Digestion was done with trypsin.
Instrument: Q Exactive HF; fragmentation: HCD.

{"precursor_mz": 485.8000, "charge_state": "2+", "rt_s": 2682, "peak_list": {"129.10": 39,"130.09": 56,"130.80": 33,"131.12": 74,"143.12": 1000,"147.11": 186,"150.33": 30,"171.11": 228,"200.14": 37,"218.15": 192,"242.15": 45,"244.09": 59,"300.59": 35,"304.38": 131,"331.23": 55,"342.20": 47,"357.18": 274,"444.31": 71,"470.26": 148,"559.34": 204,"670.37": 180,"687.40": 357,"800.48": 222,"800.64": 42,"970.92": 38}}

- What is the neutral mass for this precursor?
  The m/z less the proton mass (1.00728), all multiplied by 2, is 969.585 Da.

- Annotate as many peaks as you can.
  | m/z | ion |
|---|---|
| 147.11 | y(1) |
| 218.15 | y(2) |
| 331.23 | y(3) |
| 444.31 | y(4) |
| 559.34 | y(5) |
| 687.40 | y(6) |
| 800.48 | y(7) |
| 171.11 | b(2) |
| 129.10 | y(1)-H2O |
| 130.09 | y(1)-NH3 |
| 200.14 | y(2)-H2O |
| 670.37 | y(6)-NH3 |
| 143.12 | a(2) |
| 242.15 | internal IQ |
| 244.09 | internal QD |
| 342.20 | internal DLI |
| 357.18 | internal IQD |
| 470.26 | internal LIQD |

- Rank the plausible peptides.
  GLIQDLIAK
Estimated probability: 0.99
Other candidates: nothing close

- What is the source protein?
  Uncharacterized protein (PCOR1329_LOCUS28930, A0ABN9SFV2, Prorocentrum cordatum), residues 449 to 457; number of other genes with the same peptide: 1.

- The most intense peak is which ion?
  m/z 143.12, ion a(2), the first 2 residues (GL), charge 1+, minus CO.

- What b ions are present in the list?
  b2.